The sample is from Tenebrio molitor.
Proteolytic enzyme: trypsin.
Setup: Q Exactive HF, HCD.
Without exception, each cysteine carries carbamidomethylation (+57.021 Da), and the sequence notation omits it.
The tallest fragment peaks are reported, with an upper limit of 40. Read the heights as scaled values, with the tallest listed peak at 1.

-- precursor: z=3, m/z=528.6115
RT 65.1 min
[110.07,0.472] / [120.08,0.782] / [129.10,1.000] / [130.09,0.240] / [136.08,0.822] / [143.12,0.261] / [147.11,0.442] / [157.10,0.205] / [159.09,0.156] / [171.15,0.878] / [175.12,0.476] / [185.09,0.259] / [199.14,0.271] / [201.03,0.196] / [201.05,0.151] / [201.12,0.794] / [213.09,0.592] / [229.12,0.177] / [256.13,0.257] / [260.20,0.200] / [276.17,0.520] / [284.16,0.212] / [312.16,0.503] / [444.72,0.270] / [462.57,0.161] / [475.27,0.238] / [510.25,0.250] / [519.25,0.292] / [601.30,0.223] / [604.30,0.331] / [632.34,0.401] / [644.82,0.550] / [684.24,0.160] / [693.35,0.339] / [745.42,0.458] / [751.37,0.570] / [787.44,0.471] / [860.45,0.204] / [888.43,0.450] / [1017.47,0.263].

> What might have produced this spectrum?
VVPSALEHFETAQR
How sure: 99%

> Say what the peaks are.
immonium H = 110.07; immonium F = 120.08; a2 = 171.15; y1 = 175.12; b2 = 199.14; int. PSA = 256.13; int. VPS = 284.16; y7(2+) = 444.72; y12(3+) = 462.57; y4 = 475.27; y10(2+) = 601.30; y5 = 604.30; y11(2+) = 644.82; y12(2+) = 693.35; y6 = 751.37; y7 = 888.43; y8 = 1017.47